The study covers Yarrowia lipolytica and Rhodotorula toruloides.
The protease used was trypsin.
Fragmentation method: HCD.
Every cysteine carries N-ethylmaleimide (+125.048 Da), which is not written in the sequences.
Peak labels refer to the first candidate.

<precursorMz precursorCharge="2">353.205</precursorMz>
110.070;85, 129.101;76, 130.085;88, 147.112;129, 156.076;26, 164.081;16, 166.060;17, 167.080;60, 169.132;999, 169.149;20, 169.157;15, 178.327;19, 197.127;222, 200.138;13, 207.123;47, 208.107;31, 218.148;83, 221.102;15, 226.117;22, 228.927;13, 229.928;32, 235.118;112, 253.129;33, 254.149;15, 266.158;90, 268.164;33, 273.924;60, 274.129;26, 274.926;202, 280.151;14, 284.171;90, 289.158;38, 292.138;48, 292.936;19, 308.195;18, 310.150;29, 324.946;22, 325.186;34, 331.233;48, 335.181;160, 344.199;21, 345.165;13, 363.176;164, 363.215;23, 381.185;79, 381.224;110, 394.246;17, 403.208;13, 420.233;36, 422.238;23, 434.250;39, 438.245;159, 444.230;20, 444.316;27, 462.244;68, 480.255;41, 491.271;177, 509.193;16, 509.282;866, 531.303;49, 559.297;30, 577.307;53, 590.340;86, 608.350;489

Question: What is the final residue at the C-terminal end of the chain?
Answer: K (lysine).

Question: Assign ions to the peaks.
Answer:
169.13 → a2
509.28 → y5
608.35 → y6
197.13 → b2
363.18 → int. AGPH
438.25 → y4
147.11 → y1
235.12 → int. PH
381.22 → y3
266.16 → y2-H2O
284.17 → y2
130.09 → y1-NH3
110.07 → imm. H
129.10 → y1-H2O
531.30 → a6
292.14 → int. GPH
207.12 → int. PH-CO
420.23 → y4-H2O
325.19 → b4
268.16 → b3
559.30 → b6
422.24 → b5
363.22 → y3-H2O
226.12 → int. AGP
344.20 → prec-H2O^2
394.25 → a5
280.15 → b6^2

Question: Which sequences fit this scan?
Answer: PVAGPHK
Estimated probability: 0.99
Also possible: nothing close

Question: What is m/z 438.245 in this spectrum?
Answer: m/z 438.245 is identified as y4, representing the last 4 residues (GPHK), charge 1+.

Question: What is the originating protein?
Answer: Threonine--tRNA ligase, cytoplasmic (AAT19DRAFT_15848, A0A2T0A512, Rhodotorula toruloides), residues 680 to 686; the same sequence is also encoded elsewhere (other genes: 3).